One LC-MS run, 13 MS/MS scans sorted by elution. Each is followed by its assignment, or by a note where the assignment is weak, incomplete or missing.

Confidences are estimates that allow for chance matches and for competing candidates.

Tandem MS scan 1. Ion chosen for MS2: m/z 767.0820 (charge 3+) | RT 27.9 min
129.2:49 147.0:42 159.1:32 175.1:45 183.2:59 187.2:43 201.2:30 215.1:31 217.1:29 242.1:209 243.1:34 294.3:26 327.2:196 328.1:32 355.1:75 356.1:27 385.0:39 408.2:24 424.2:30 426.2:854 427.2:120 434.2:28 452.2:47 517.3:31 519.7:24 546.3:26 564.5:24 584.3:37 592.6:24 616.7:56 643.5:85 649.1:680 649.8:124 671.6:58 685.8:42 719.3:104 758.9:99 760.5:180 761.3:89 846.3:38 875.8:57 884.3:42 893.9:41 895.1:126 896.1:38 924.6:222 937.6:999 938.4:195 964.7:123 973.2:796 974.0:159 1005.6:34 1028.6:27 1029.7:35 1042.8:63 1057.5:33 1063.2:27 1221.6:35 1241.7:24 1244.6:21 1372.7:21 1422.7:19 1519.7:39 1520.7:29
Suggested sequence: SGPLPPPPSERPPPPVRDPPGR - 90%
Mods: none; Matched intensity: 66%; Bond coverage: 7 of 21; Taxon: Mus musculus; Order not shown by the fragments: S1-G2, S9-D18, P19-G21
Labelled peaks: 175.1 y1 +R; 426.2 y4 +PPG; 519.7 y14(3+); 924.6 y17(2+) +PPP; 973.2 y18(2+) +P; 649.1 y18(3+); 1029.7 y19(2+) +L; 719.3 y20(3+) +P; 242.1 b3 +SGP; 355.1 b4 +L; 452.2 b5 +P; 937.6 b18(2+); 1063.2 b21(2+) +PPG; 215.1 y2-NH3; 408.2 y4-H2O; 434.2 b5-H2O; 327.2 a4; 424.2 a5; 643.5 y18-NH3(3+) or y18-H2O(3+); 427.2 y4 M+1

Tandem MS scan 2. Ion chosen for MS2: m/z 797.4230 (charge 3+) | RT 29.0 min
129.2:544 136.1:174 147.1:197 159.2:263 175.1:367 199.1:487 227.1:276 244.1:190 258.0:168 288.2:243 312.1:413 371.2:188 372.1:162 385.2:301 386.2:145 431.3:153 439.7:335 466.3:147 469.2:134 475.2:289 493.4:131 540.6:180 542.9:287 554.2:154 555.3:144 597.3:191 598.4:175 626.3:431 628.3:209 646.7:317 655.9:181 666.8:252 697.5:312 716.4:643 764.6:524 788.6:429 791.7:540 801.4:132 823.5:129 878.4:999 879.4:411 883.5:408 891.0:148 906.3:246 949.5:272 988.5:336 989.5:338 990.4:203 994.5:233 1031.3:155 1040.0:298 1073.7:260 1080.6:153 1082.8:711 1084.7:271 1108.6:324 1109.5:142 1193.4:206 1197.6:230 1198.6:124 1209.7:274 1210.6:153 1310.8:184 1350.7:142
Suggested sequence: LIWTSNRNVILMAHDGKEHR - 99%
Mods: none; Matched intensity: 55%; Bond coverage: 12 of 19; Taxon: Mus musculus; Order not shown by the fragments: T4-N8, G16-E18
Labelled peaks: 175.1 y1 +R; 312.1 y2 +H; 626.3 y5 +GKE; 371.2 y6(2+) +D; 878.4 y7 +H; 439.7 y7(2+); 949.5 y8 +A; 475.2 y8(2+); 1080.6 y9 +M; 540.6 y9(2+); 1193.4 y10 +L; 597.3 y10(2+); 989.5 y17(2+); 1082.8 y18(2+) +W; 227.1 b2 +LI; 493.4 b8(2+); 542.9 b9(2+) +V; 1197.6 b10 +I; 1310.8 b11 +L; 655.9 b11(2+); 883.5 b15(2+); 1040.0 b18(2+) +GKE; 1108.6 b19(2+) +H; 1073.7 y18-H2O(2+); 199.1 a2; 385.2 a3; 791.7 parent-H2O(3+); 159.2 imm W; 879.4 y7 M+1; 1198.6 b10 M+1

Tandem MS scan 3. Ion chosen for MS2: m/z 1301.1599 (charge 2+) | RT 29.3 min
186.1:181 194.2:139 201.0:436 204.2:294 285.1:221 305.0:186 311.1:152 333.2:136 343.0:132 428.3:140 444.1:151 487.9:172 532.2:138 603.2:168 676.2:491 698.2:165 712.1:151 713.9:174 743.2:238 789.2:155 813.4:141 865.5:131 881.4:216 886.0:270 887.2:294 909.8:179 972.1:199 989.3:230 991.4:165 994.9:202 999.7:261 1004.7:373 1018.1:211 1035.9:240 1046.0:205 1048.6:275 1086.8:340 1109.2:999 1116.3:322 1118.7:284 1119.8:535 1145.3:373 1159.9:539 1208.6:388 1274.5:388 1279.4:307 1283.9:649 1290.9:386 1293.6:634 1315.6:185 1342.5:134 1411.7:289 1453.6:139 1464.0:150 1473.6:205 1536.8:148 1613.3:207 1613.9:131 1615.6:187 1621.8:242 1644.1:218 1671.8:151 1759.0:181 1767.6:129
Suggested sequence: ANVTPQSSSELRPTTTAALGSGQEAK - 90%
Mods: none; Matched intensity: 11%; Bond coverage: 7 of 25; Taxon: Mus musculus; Order not shown by the fragments: A1-N2, T4-S7, E10-A18, G20-S21, G22-K26
Labelled peaks: 532.2 y5; 676.2 y7 +GS; 789.2 y8 +L; 865.5 y17(2+); 1208.6 y24(2+); 186.1 b2 +AN; 285.1 b3 +V; 698.2 b7

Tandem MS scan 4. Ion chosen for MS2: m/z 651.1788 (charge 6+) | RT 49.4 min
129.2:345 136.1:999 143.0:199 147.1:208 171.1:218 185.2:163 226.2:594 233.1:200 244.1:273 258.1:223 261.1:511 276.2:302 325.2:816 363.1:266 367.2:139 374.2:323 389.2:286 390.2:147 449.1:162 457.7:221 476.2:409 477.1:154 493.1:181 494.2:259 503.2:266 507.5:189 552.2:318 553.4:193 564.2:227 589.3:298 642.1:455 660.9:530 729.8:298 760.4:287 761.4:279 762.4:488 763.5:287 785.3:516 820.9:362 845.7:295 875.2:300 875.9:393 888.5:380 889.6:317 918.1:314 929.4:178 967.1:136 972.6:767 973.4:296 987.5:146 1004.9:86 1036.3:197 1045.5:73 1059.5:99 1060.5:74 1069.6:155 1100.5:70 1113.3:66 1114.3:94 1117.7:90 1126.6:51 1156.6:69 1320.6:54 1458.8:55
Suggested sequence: [Gln->pyro-Glu]-QNHILKQPALGHPGQRPDKEPNLAYEPQLPYIEK - 99%
Mods: cyclisation to pyroglutamate on the N-terminus; Matched intensity: 52%; Bond coverage: 16 of 33; Taxon: Mus musculus; Order not shown by the fragments: Q1-N2, K6-A9, G11-H12, P13-A24, Y25-E26
Labelled peaks: 147.1 y1 +K; 276.2 y2 +E; 389.2 y3 +I; 552.2 y4 +Y; 325.2 y5(2+) +P; 762.4 y6 +L; 987.5 y8 +PQ; 494.2 y8(2+); 226.2 b2 +[Gln->pyro-Glu]-QN; 363.1 b3 +H; 476.2 b4 +I; 589.3 b5 +L; 507.5 b9(2+); 1126.6 b10 +L; 564.2 b10(2+); 1320.6 b12 +GH; 660.9 b12(2+); 875.2 b24(3+); 972.6 b26(3+) +YE; 1004.9 b27(3+) +P; 1117.7 b30(3+) +QLP; 129.2 y1-H2O; 258.1 y2-H2O; 845.7 b7 or b23-H2O(3+); 136.1 imm Y; 477.1 b4 M+1; 763.5 y6 M+1

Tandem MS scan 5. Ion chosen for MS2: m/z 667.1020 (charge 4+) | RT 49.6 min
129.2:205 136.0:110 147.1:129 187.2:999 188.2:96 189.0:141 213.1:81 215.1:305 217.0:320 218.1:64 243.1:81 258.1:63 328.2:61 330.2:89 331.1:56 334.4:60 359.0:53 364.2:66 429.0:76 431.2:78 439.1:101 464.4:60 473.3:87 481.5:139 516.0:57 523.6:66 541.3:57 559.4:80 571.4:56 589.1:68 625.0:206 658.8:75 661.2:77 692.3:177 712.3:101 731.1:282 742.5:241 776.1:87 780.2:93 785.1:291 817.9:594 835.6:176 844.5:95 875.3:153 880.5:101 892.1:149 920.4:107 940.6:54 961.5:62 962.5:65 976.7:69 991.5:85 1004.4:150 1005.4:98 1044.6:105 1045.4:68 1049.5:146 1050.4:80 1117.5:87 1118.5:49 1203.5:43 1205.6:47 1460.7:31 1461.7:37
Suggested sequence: TIIIHHETIFPDAKELDGPVYEK - 99%
Mods: none; Matched intensity: 50%; Bond coverage: 12 of 22; Taxon: Mus musculus; Order not shown by the fragments: T1-I2, H6-E7, T8-F10, P11-D12, A13-K14, L16-D17, G18-V20, Y21-E22
Labelled peaks: 147.1 y1 +K; 439.1 y3 +YE; 692.3 y6 +GPV; 920.4 y8 +LD; 1049.5 y9 +E; 625.0 y11(2+) +AK; 1460.7 y13 +PD; 731.1 y13(2+); 1044.6 y18(2+); 742.5 y19(3+) +H; 780.2 y20(3+) +I; 817.9 y21(3+) +I; 215.1 b2 +TI; 328.2 b3 +I; 844.5 b7; 1205.6 b10 +TIF; 258.1 y2-H2O; 187.2 a2; 473.3 b8(2+) or b12(3+); 136.0 imm Y; 1050.4 y9 M+1

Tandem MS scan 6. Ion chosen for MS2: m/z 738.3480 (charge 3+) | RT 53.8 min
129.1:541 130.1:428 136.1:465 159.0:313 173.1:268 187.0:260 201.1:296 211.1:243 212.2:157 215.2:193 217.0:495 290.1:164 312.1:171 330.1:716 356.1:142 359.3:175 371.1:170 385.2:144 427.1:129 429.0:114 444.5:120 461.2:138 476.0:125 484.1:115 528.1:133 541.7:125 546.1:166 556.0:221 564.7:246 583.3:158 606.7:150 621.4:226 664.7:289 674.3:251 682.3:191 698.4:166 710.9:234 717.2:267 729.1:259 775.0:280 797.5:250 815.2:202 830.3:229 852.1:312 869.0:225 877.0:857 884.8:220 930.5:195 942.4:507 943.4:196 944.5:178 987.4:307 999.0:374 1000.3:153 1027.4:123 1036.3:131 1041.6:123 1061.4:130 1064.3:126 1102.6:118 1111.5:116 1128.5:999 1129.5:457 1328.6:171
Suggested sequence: TDLMGFGYSLPDQNKGNNGGK - 90%
Mods: none; Matched intensity: 48%; Bond coverage: 9 of 20; Taxon: Mus musculus; Order not shown by the fragments: T1-D2, G5-F6, G7-Y8, P11-N14, G16-K21
Labelled peaks: 546.1 y6; 674.3 y7 +K; 1128.5 y11; 564.7 y11(2+); 621.4 y12(2+) +L; 1328.6 y13 +S; 664.7 y13(2+); 775.0 y15(2+) +GY; 877.0 y17(2+) +GF; 942.4 y18(2+) +M; 999.0 y19(2+) +L; 217.0 b2 +TD; 330.1 b3 +L; 461.2 b4 +M; 129.1 y1-H2O; 187.0 y2-NH3; 528.1 y6-H2O; 312.1 b3-H2O; 136.1 imm Y; 1129.5 y11 M+1

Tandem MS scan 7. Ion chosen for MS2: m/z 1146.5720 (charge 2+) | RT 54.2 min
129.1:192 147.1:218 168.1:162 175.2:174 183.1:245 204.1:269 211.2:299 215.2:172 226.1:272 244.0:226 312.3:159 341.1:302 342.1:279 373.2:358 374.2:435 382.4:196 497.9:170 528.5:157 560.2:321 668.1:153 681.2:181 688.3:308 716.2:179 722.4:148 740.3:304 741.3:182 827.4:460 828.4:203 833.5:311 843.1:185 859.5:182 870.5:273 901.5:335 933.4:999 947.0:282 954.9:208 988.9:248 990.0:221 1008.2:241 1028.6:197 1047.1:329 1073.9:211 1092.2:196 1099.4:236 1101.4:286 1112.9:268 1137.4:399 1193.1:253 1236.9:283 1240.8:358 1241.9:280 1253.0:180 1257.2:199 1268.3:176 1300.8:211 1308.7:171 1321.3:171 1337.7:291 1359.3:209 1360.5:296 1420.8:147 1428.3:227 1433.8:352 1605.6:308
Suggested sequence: AGAGGPLYGDGYGFRLPPSSPQK - 90%
Mods: none; Matched intensity: 17%; Bond coverage: 5 of 22; Taxon: Mus musculus; Order not shown by the fragments: A1-A3, G4-Y8, G9-D10, G11-L16, P17-Q22
Labelled peaks: 147.1 y1 +K; 740.3 y7; 1433.8 y13; 1605.6 y15 +GD; 1047.1 y20(2+); 859.5 b10; 722.4 y7-H2O; 716.2 a9; 129.1 b2 or y1-H2O; 1137.4 parent-H2O(2+); 741.3 y7 M+1

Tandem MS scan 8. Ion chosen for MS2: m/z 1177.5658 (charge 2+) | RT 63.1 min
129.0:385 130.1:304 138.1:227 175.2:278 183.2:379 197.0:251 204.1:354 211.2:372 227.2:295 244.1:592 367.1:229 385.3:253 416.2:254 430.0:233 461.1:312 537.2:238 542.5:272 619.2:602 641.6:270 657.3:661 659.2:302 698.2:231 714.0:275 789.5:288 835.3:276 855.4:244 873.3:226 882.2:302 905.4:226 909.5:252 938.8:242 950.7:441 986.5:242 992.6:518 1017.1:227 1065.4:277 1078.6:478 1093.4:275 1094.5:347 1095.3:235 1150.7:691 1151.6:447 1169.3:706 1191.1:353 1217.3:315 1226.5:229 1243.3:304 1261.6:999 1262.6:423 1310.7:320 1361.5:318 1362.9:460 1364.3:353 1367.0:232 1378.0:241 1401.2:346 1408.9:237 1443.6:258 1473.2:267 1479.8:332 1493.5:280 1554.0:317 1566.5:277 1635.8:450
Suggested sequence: YDTVLKDEEPGDGLYGWTAPK - 90%
Mods: none; Matched intensity: 25%; Bond coverage: 8 of 20; Taxon: Mus musculus; Order not shown by the fragments: Y1-V4, K6-D7, P10-D12, G13-Y15, G16-W17, T18-A19, P20-K21
Labelled peaks: 244.1 y2 +PK; 416.2 y4 +TA; 659.2 y6 +GW; 992.6 y9 +GLY; 1261.6 y12 +PGD; 882.2 y16(2+); 938.8 y17(2+) +L; 835.3 b7; 1093.4 b9 +EE; 129.0 y1-H2O; 227.2 y2-NH3; 461.1 b4-H2O; 1065.4 a9; 1262.6 y12 M+1

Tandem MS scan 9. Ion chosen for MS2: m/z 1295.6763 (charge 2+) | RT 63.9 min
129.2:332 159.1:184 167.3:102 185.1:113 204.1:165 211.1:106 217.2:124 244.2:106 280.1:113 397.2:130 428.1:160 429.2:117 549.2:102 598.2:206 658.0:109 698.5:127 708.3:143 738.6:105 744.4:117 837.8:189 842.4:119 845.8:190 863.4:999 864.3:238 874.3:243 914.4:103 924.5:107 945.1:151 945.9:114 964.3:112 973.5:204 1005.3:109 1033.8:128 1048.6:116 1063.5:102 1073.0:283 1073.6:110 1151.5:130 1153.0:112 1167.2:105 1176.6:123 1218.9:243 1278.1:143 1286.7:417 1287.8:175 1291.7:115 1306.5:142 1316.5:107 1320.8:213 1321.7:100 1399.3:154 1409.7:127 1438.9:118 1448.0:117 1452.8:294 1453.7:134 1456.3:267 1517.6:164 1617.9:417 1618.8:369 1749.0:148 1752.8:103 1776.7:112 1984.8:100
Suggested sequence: QSTEPSIVMPSIGLSAEPPAPKEPK - 90%
Mods: none; Matched intensity: 40%; Bond coverage: 9 of 24; Taxon: Mus musculus; Order not shown by the fragments: Q1-E4, P5-I7, P10-I12, G13-S15, A16-E17, P18-A20, P21-E23, P24-K25
Labelled peaks: 244.2 y2 +PK; 598.2 y5 +PKE; 863.4 y8 +PPA; 1063.5 y10 +AE; 1320.8 y13 +GLS; 1617.9 y16 +PSI; 1749.0 y17 +M; 924.5 y18(2+) +V; 1073.0 y21(2+) +PSI; 842.4 b8; 973.5 b9 +M; 129.2 y1-H2O; 1286.7 parent-H2O(2+); 864.3 y8 M+1; 1321.7 y13 M+1; 1618.8 y16 M+1

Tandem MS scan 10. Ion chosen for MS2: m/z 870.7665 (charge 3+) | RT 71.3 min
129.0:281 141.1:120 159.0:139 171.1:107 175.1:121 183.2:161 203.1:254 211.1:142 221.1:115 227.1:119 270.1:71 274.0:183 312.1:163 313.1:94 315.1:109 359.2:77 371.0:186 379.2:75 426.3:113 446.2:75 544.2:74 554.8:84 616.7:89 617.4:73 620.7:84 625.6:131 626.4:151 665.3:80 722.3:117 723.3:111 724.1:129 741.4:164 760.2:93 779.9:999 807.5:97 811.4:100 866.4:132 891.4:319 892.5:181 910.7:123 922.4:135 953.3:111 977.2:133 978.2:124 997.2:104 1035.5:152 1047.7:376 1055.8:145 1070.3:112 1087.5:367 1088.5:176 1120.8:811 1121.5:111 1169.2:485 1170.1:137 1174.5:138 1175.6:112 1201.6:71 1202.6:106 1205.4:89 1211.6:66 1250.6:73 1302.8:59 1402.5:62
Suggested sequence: SDAPPTSSFFTGLKSPVPEQFQSR - 90%
Mods: none; Matched intensity: 46%; Bond coverage: 10 of 23; Taxon: Mus musculus; Order not shown by the fragments: S1-D2, P5-L13, P18-E19, Q20-S23
Labelled peaks: 175.1 y1 +R; 665.3 y5; 891.4 y7 +PE; 446.2 y7(2+); 1087.5 y9 +PV; 544.2 y9(2+); 1174.5 y10 +S; 1302.8 y11 +K; 1120.8 y20(2+); 1169.2 y21(2+) +P; 779.9 y21(3+); 203.1 b2 +SD; 274.0 b3 +A; 371.0 b4 +P; 811.4 b16(2+); 892.5 y7 M+1; 1088.5 y9 M+1; 1175.6 y10 M+1

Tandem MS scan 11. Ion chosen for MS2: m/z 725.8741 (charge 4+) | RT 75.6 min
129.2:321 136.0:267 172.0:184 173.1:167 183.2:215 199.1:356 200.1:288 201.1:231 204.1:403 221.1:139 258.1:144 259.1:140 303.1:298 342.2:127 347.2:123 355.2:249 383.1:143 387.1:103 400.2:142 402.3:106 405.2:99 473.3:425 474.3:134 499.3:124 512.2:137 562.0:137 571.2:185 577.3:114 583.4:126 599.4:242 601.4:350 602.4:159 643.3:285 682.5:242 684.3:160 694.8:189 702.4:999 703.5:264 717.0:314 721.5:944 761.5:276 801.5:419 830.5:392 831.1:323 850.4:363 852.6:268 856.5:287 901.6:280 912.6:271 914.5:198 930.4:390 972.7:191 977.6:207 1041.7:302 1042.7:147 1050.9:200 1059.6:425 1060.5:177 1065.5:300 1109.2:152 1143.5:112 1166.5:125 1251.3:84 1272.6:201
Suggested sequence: QASLEATEKSDEPKDVIEEVTQAVVGK - 99%
Mods: none; Matched intensity: 49%; Bond coverage: 11 of 26; Taxon: Mus musculus; Order not shown by the fragments: Q1-L4, E5-E8, K9-I17, G26-K27
Labelled peaks: 204.1 y2 +GK; 303.1 y3 +V; 402.3 y4 +V; 473.3 y5 +A; 601.4 y6 +Q; 702.4 y7 +T; 801.5 y8 +V; 930.4 y9 +E; 1059.6 y10 +E; 1251.3 y23(2+); 400.2 b4; 830.5 b8; 129.2 y1-H2O; 183.2 b2-NH3; 512.2 b5-NH3; 684.3 b7-NH3; 1143.5 b11-NH3; 1272.6 b12-NH3; 1041.7 b19-H2O(2+); 172.0 a2; 721.5 parent-H2O(4+); 474.3 y5 M+1; 602.4 y6 M+1; 703.5 y7 M+1; 1060.5 y10 M+1

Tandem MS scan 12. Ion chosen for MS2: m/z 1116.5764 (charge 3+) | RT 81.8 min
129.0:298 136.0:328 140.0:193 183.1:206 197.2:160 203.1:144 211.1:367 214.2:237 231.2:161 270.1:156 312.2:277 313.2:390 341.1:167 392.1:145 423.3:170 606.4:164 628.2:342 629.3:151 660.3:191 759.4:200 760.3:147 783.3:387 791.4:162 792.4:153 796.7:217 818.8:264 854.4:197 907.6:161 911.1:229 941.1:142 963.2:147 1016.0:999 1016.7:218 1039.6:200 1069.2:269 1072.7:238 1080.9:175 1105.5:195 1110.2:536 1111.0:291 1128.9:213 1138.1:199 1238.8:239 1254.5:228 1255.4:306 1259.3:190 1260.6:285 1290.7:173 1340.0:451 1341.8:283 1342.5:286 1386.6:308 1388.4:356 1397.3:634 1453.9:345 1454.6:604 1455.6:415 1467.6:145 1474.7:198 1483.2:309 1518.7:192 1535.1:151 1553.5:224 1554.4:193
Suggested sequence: no confident match

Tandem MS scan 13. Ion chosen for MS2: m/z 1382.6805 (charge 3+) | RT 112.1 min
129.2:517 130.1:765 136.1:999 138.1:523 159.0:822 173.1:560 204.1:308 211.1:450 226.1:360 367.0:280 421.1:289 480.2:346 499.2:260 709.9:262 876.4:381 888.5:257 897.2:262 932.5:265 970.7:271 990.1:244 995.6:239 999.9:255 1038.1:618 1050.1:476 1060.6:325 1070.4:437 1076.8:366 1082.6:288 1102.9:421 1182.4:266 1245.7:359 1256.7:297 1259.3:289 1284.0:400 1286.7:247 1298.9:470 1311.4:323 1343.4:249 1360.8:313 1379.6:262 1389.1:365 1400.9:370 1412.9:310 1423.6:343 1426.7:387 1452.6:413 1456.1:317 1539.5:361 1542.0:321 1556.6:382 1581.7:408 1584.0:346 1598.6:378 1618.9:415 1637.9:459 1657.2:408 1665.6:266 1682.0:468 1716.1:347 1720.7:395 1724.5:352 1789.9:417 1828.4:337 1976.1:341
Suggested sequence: unknown

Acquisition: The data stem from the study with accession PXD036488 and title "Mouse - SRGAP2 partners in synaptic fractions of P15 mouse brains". Source organism: Mus musculus. Recorded for this sample: strain: Swiss; material: brain synaptic membrane fraction; time: postnatal day 15; extract: co-immunoprecipitation, on-bead tryptic digest. Enzyme: trypsin. The spectra come from Orbitrap Fusion, and fragmentation was by HCD. Fragment tolerance: 0.5 m/z.